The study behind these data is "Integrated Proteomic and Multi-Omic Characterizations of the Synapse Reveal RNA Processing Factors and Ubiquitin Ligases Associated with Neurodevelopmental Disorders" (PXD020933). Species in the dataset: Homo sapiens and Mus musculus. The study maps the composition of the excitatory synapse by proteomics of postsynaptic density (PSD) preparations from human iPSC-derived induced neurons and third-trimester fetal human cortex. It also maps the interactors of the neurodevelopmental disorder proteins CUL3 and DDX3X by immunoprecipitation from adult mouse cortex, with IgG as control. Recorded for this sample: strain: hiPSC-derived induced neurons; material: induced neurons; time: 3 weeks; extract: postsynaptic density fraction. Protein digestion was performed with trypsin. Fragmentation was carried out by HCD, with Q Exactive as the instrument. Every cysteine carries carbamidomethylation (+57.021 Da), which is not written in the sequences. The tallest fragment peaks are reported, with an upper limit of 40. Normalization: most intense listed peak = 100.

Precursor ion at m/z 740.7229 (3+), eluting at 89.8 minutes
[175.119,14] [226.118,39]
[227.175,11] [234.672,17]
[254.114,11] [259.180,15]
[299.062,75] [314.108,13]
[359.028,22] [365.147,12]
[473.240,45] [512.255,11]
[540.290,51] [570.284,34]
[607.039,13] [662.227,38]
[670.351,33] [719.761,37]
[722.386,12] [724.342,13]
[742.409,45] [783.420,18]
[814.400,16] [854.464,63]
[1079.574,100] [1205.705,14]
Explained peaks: y6 670.351; y7 +L 783.420; y8 +A 854.464; y10 +PQ 1079.574; y10++ 540.290; b2 +IL 227.175; b6 570.284; b8 +PF 814.400; internal-PQ 226.118; internal-PFLD 473.240
Peptide candidates: {"ILDGGNPFLDVPQALSATTYK": "probable"}
PTMs: none
Elemental formula: C101H158N24O32
Explained intensity: 53%
Observed mass: 2219.147 Da